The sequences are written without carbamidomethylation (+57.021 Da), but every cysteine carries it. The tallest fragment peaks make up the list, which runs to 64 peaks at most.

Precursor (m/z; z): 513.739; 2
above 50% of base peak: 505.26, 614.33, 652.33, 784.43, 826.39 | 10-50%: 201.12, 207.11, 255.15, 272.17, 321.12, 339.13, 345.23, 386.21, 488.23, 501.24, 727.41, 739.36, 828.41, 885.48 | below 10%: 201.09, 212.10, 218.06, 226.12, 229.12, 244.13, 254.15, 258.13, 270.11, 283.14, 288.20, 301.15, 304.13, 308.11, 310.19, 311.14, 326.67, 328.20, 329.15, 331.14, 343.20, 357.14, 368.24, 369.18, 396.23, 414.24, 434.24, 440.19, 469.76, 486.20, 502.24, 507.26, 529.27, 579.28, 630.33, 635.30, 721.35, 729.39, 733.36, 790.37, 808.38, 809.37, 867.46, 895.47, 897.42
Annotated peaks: y2 (288.20), y3 (345.23), y4 (505.26), y5 (652.33), y5++ (326.67), y6 (739.36), y7 (826.39), y8 (897.42), b2 (201.09), y3-NH3 (328.20), y4-NH3 (488.23), y5-NH3 (635.30), y6-H2O (721.35), y7-H2O (808.38), b3-H2O (270.11), b4-H2O (357.14), internal-CG (218.06), internal-FC (308.11), internal-CGL (331.14)
Matches:
1. EASSFCGLR (confidence 99%)
Chemical formula: C42H67N13O15S; Explained intensity: 46%; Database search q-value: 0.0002; Precursor neutral mass: 1025.463 Da; Residues whose order the peaks leave open: L8-R9
Likely also present: AATGLLDNPR [z=2] - b3 (244.13), y2 (272.17), b4 (301.15), y3 (386.21), y4 (501.24), y5 (614.33), y6 (727.41), y7 (784.43), y8 (885.48)

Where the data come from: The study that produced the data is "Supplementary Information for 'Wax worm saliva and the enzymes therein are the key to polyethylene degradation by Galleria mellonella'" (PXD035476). Origin (species): Galleria mellonella. Sample details: material: saliva; time: larva; medium: beeswax. Digestion was done with trypsin. MS instrument: Q Exactive HF.